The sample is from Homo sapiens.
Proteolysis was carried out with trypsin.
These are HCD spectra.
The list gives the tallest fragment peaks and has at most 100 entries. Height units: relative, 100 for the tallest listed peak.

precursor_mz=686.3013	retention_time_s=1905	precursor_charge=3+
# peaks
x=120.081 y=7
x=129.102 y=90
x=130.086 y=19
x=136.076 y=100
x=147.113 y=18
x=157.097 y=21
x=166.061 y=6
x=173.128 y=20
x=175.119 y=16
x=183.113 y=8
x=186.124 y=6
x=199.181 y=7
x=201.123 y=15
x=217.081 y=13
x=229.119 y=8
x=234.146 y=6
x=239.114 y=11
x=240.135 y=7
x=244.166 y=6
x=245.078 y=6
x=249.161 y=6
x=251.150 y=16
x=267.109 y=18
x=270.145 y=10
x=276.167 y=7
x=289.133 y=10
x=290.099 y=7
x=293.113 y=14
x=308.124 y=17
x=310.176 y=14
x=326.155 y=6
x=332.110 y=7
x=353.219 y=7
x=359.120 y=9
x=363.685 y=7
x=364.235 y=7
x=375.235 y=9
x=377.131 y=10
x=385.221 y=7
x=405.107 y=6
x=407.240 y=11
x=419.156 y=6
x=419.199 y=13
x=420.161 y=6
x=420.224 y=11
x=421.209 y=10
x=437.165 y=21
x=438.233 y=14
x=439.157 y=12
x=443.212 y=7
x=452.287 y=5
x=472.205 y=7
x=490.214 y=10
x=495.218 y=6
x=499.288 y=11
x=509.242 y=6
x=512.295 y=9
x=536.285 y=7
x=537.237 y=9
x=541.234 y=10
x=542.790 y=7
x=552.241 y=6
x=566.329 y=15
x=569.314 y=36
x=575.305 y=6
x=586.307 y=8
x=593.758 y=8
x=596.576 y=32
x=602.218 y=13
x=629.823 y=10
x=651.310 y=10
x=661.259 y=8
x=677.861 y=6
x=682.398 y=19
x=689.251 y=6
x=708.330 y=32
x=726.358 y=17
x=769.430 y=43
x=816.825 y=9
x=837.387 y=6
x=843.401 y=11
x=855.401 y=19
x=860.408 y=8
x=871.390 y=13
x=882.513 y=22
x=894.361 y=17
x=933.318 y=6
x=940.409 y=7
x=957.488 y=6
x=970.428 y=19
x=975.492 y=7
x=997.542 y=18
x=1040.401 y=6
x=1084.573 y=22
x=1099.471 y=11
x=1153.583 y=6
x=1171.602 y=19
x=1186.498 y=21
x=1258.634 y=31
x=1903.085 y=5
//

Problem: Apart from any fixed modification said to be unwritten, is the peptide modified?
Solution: Yes, it is modified: carbamylation on the N-terminus and carbamidomethylation on C12.

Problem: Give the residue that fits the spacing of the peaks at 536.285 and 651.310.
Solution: Measured gap 115.025 versus residue mass 115.027: a match to aspartate (D).

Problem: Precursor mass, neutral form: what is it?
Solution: Mass (neutral) 2055.882 Da, computed as (m/z − 1.00728) × 3.

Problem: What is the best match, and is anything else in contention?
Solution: (carb)-IIHEDGYSEDEC(cam)KQYK 0.99

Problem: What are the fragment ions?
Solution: a1 129.10; y1-NH3 130.09; imm Y 136.08; y1 147.11; b1 157.10; SE internal 217.08; HE-CO internal 239.11; ED internal 245.08; IH internal 251.15; HE internal 267.11; C(cam)K internal 289.13; GYS internal 308.12; y2 310.18; b5^2 326.16; SED internal 332.11; y5^2 363.69; DEC(cam) internal 405.11; b3 407.24; y6-H2O^2 419.20; y3-H2O 420.22; y3-NH3 421.21; GYSE internal 437.17; y3 438.23; HEDG internal 439.16; IHED internal 495.22; b4 536.29; y8-H2O^2 541.23; y4 566.33; y9^2 593.76; y14^3 596.58; b5 651.31; b6 708.33; y5 726.36; y13-H2O^2 816.83; y6-H2O 837.39; a7 843.40; y6 855.40; b7 871.39; y14^2 894.36; b8-H2O 940.41; y7 970.43; y8 1099.47; y9 1186.50
Likely also present: ISSSDLSLGHVTR (2+), giving y1 175.12; b2 201.12; y2 276.17; y3 375.24; b5 490.21; y4 512.30; y5 569.31; y6 682.40; y7 769.43; y8 882.51; y9 997.54; y10 1084.57; y11 1171.60; y12 1258.63